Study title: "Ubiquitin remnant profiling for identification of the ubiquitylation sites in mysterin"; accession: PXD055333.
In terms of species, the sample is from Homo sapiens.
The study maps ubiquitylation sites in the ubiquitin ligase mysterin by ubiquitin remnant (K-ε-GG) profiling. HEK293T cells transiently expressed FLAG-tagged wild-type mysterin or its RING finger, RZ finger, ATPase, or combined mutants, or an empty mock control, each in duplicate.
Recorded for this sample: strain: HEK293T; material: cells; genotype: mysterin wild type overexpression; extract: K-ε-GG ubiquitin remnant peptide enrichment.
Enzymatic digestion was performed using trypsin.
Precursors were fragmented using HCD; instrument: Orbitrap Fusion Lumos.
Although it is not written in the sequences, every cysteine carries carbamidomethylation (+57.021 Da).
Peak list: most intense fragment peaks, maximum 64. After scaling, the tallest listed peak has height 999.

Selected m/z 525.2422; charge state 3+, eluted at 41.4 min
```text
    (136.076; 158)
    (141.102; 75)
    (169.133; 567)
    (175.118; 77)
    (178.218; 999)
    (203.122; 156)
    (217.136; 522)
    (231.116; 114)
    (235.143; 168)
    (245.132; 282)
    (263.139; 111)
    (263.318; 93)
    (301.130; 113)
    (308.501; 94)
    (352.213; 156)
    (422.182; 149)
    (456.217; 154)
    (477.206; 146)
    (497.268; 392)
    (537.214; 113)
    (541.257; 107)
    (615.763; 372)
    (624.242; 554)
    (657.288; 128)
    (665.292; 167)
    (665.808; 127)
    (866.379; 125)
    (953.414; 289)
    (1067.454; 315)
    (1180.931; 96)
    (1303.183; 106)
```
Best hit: LMVYNSK[GG]SDSCR
Certainty: near certain
PTMs: a diglycine remnant of ubiquitin on K7 | Molecular formula: C63H104N20O23S2 | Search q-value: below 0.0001 | Protein: Golgi reassembly-stacking protein 1 (GORASP1, Q9BQQ3) | Location: 163-174 | Protein's organism: Homo sapiens
Ions assigned:
mz,ion
136.076,Imm-Y
175.118,y1
203.122,internal MV-CO
217.136,a2
231.116,internal MV
235.143,internal VY-CO
245.132,b2
263.139,internal VY
422.182,y3
477.206,y7++
537.214,y4
615.763,y9++
624.242,y5
665.292,y10++
866.379,y6
953.414,y7
1067.454,y8